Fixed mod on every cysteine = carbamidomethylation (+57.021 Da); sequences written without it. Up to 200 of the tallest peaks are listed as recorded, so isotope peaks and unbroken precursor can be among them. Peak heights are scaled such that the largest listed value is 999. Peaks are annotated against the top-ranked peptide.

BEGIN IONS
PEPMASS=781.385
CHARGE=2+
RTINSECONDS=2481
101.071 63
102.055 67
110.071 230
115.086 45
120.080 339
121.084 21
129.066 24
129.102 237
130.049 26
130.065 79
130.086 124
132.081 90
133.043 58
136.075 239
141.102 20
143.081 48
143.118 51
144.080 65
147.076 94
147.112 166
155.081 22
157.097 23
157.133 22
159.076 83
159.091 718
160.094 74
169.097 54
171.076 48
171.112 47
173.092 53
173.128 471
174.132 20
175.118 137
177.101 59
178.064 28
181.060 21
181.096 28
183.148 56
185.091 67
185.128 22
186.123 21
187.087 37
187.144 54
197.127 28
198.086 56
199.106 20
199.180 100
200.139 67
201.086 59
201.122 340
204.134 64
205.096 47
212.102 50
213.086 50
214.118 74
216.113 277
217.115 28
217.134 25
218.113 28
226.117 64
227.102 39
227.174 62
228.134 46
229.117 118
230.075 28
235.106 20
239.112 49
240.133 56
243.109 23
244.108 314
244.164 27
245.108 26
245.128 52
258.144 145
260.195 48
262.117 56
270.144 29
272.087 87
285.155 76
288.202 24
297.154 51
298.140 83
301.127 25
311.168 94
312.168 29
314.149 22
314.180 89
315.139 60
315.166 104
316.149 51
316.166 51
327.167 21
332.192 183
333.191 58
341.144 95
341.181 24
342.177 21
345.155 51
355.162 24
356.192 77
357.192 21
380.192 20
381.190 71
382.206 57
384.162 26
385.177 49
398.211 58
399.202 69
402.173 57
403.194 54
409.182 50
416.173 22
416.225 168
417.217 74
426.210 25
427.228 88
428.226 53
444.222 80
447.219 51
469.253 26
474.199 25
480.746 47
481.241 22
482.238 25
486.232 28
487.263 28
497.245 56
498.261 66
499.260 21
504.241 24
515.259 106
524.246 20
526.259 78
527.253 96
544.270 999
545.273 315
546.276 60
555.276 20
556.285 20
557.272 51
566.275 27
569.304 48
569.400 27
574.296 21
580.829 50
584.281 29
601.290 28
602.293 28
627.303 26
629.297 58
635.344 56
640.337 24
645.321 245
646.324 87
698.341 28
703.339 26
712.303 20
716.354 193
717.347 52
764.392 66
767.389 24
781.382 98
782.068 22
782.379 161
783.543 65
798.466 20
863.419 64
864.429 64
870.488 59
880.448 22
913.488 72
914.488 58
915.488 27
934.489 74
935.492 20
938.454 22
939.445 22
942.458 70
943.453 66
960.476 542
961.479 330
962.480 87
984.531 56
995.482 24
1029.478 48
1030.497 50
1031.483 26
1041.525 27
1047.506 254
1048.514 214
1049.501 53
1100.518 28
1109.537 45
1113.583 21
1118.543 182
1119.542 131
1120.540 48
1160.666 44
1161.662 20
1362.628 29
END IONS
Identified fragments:
* 147.112 = y1
* 204.134 = y2
* 332.192 = y3
* 447.219 = y4
* 544.270 = y5
* 645.321 = y6
* 716.354 = y7
* 863.419 = y8
* 960.476 = y9
* 1047.506 = y10
* 1118.543 = y11
* 201.122 = b2
* 258.144 = b3
* 444.222 = b4
* 515.259 = b5
* 129.102 = y1-H2O
* 130.086 = y1-NH3
* 186.123 = y2-H2O
* 314.180 = y3-H2O
* 315.166 = y3-NH3
* 526.259 = y5-H2O
* 627.303 = y6-H2O
* 698.341 = y7-H2O
* 942.458 = y9-H2O
* 240.133 = b3-H2O
* 426.210 = b4-H2O
* 497.245 = b5-H2O
* 584.281 = b6-H2O
* 173.128 = a2
* 416.225 = a4
* 487.263 = a5
* 781.382 = prec++
* 143.118 = internal LG-CO
* 155.081 = internal AT-H2O
* 157.097 = internal SP-CO
* 159.076 = internal AS
* 171.112 = internal LG
* 173.092 = internal AT
* 181.096 = internal TP-H2O
* 185.091 = internal SP
* 199.106 = internal TP
* 213.086 = internal PD
* 216.113 = internal GW-CO
* 217.134 = internal PF-CO
* 244.108 = internal GW
* 245.128 = internal PF
* 270.144 = internal ATP
* 316.166 = internal PFA
* 341.144 = internal PDQ
* 345.155 = internal WAS
* 357.192 = internal LGW
* 402.173 = internal GWAS
* 403.194 = internal ASPF
* 428.226 = internal LGWA
* 101.071 = immonium Q
* 120.080 = immonium F
* 159.091 = immonium W
* 121.084 = immonium F M+1
* 160.094 = immonium W M+1
* 174.132 = a2 M+1
* 217.115 = internal GW-CO M+1
* 545.273 = y5 M+1
* 546.276 = y5 M+2
* 646.324 = y6 M+1
* 864.429 = y8 M+1
* 961.479 = y9 M+1
* 962.480 = y9 M+2
* 1048.514 = y10 M+1
* 1119.542 = y11 M+1
* 1120.540 = y11 M+2
Best candidate: SLGWASPFATPDQGK
Assignment confidence: 0.99
Mods: none
Monoisotopic mass: 1560.7573 Da
Intensity explained: 60%
Cleavages seen: 13 of 14

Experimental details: The sample was prepared from Homo sapiens. Fragmented by HCD.